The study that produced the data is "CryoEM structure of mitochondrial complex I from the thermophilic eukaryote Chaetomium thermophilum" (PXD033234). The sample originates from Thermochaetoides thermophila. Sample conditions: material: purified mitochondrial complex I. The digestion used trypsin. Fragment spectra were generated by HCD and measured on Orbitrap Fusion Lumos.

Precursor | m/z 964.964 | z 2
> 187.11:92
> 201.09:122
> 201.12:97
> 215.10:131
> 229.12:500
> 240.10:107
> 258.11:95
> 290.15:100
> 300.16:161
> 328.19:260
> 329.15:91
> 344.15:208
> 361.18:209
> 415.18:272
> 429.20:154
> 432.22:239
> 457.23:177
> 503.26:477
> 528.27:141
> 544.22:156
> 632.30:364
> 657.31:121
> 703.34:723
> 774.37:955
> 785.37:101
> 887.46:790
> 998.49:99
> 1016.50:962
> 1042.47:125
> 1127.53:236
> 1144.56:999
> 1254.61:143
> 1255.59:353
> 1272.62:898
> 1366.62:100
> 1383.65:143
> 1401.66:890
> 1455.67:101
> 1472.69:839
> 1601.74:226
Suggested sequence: IDVEAEQQELAAEAAADR
Posterior probability: 0.99
Mods: none
Elemental formula: C79H129N23O33
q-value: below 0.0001
Organism: Chaetomium thermophilum
Precursor neutral mass: 1927.913 Da
Stretches of unproven order: I1-D2, D17-R18
Matched peaks: y2 290.15; y3 361.18; y4 432.22; y5 503.26; y6 632.30; y7 703.34; y8 774.37; y9 887.46; y10 1016.50; y11 1144.56; y12 1272.62; y13 1401.66; y14 1472.69; y15 1601.74; b2 229.12; b3 328.19; b4 457.23; b5 528.27; b6 657.31; b7 785.37; b9 1042.47; y10-H2O 998.49; y11-NH3 1127.53; y12-H2O 1254.61; y12-NH3 1255.59; y13-H2O 1383.65; y14-NH3 1455.67; a2 201.12; int. DV-CO 187.11; int. EA 201.09; int. DV 215.10; int. EQ-H2O 240.10; int. EQ 258.11; int. VEA 300.16; int. AEQ 329.15; int. DVE 344.15; int. DVEA 415.18; int. VEAE 429.20